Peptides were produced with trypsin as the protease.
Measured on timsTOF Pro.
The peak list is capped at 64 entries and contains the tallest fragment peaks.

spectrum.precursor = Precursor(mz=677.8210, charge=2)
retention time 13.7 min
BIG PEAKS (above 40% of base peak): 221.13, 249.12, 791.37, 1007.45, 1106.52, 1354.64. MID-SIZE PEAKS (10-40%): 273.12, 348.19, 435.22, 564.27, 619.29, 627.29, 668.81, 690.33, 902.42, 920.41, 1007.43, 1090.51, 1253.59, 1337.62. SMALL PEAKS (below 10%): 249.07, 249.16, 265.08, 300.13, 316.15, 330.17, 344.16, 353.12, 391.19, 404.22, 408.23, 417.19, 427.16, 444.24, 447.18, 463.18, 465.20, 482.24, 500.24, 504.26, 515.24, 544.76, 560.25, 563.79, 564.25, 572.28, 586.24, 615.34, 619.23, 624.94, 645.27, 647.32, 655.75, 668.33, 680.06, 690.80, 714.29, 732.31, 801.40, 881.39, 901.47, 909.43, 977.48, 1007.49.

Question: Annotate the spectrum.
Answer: 504.26 y4, 619.29 y5 +D, 690.33 y6 +A, 791.37 y7 +T, 920.41 y8 +E, 1007.45 y9 +S, 1106.52 y10 +V, 1253.59 y11 +F, 627.29 y11(2+), 249.12 b2 +TF, 348.19 b3 +V, 435.22 b4 +S, 564.27 b5 +E, 902.42 y8-18, 544.76 y10-18(2+), 221.13 a2, 668.81 p-18(2+), 1354.64 p, 316.15 internal-VSE

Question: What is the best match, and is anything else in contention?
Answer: TFVSETADDIEK (0.99)

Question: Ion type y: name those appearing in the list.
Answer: y4, y5, y6, y7, y8, y9, y10 and y11.